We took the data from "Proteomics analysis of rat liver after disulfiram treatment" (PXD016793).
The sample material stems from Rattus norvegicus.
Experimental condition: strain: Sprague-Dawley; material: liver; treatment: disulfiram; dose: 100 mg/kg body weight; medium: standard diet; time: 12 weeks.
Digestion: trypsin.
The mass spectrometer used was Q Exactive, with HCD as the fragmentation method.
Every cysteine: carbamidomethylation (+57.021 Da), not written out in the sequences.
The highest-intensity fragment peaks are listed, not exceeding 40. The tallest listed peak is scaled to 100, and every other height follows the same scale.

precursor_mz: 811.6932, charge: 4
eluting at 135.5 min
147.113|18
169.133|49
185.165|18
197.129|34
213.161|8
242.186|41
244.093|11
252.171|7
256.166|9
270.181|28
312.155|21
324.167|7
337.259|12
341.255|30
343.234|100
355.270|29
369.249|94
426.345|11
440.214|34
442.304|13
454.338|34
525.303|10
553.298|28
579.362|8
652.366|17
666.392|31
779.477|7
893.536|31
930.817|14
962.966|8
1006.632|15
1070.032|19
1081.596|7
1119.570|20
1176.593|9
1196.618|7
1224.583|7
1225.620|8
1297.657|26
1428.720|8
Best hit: IKLVPVDQIVTLMLDHMTDTSNISHVPVK (prob. 99%)
Mods: none
Monoisotopic mass: 3242.7407 Da
Mass error: +0.9 ppm
Matched intensity: 74%
Bond coverage: 15 of 28
Protein match: Triokinase/FMN cyclase (Tkfc, Q4KLZ6)
Residues: 229-257
Order not shown by the fragments: I1-K2, P5-I9, T11-L12, M13-H16, M17-T18, T20-N22, P27-V28
Explained peaks: 147.113 [y1] | 169.133 [b3-H2O++] | 185.165 [LV-CO internal] | 197.129 [VP internal] | 213.161 [LV internal] | 242.186 [b2] | 244.093 [DQ internal] | 312.155 [PVD internal] | 324.167 [SHV internal] | 337.259 [b3-H2O] | 341.255 [KLV internal] | 343.234 [y3] | 355.270 [b3] | 426.345 [a4] | 440.214 [PVDQ internal] | 442.304 [y4] | 454.338 [b4] | 553.298 [PVDQI internal] | 579.362 [y5] | 652.366 [PVDQIV internal] | 666.392 [y6] | 779.477 [y7] | 930.817 [y25+++] | 962.966 [y17++] | 1006.632 [b9] | 1070.032 [y19++] | 1081.596 [y10] | 1119.570 [y20++] | 1196.618 [y11] | 1428.720 [y13]